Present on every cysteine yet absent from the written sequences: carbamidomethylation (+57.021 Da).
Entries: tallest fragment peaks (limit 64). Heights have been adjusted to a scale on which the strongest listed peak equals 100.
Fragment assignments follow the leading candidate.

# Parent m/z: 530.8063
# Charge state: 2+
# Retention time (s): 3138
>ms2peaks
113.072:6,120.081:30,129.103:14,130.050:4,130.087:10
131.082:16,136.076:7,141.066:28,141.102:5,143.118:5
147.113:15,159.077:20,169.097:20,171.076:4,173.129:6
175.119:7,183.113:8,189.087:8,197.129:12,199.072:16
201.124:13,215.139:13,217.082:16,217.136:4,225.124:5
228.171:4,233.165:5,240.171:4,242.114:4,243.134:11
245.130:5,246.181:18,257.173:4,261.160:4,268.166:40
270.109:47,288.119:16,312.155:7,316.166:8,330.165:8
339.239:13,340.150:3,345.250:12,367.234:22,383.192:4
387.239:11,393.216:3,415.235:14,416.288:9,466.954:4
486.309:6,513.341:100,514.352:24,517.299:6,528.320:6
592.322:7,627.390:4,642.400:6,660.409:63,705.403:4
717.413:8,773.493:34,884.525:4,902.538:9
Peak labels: y(1) +K 147.113, y(2) +V 246.181, y(3) +V 345.250, y(4) +A 416.288, y(5) +P 513.341, y(5)(2+) 257.173, y(6) +F 660.409, y(7) +L 773.493, y(8) +E 902.538, b(2) +AS 159.077, b(3) +E 288.119, y(1)-18 129.103, y(1)-17 130.087, y(2)-18 228.171, y(8)-18 884.525, b(2)-18 141.066, b(3)-18 270.109, b(4)-18 383.192, a(2) 131.082, int PA-28 141.102, int PA 169.097, int SE-28 189.087, int SE-18 199.072, int EL-28 215.139, int SE 217.082, int FP-28 217.136, int EL-18 225.124, int LF-28 233.165, int EL 243.134, int FP 245.130, int LF 261.160, int PAV 268.166, int SEL-18 312.155, int FPA 316.166, int SEL 330.165, int PAVV 367.234, int FPAV 415.235, imm(F) 120.081
Interpretation: ASELFPAVVK (prob. 0.99)
Molecular formula: C50H81N11O14 | Precursor error: +1.5 ppm | Cleavages seen: 8 of 9 | Protein: AP-3 complex subunit beta-1 (AP3B1, O00203) | Location: 76-85 | Observed mass: 1059.598 Da | Order not shown by the fragments: A1-S2

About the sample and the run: The sample originates from Homo sapiens. For these spectra the fragmentation method was HCD.